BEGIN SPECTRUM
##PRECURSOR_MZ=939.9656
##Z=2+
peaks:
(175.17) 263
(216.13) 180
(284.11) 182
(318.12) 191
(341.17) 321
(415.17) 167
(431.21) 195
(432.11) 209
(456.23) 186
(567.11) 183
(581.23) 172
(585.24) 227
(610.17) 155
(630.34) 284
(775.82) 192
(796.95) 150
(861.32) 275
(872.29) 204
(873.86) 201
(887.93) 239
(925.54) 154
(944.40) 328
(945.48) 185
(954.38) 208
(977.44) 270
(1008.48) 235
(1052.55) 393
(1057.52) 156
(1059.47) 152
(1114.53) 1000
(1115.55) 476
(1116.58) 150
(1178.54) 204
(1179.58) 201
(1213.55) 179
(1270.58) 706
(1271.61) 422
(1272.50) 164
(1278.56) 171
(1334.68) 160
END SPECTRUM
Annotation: y1 at 175.17, y9 at 1008.48, y11 at 1178.54, y13 at 1334.68, b3 at 318.12, b4 at 432.11, y12-H2O²⁺ at 630.34, b4-NH3 at 415.17, b6-NH3 at 585.24
Sequences that fit:
1) TDTNLGVGLNSIGM[Oxidation]LSDR (90%)
Modifications: oxidation on M14
Molecular formula: C76H131N23O30S
Precursor error: +0.7 ppm
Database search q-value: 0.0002
Taxon: Trichodesmium erythraeum
Order not shown by the fragments: T1-T3, G6-V7, G8-L9, N10-D17

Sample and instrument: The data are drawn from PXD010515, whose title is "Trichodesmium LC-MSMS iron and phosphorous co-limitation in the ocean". The sample under study is from Trichodesmium erythraeum IMS101. Experimental condition: strain: IMS101. The proteins underwent trypsin digestion. Spectra from Orbitrap Fusion. The fragment scans are low resolution (about ±0.5 m/z).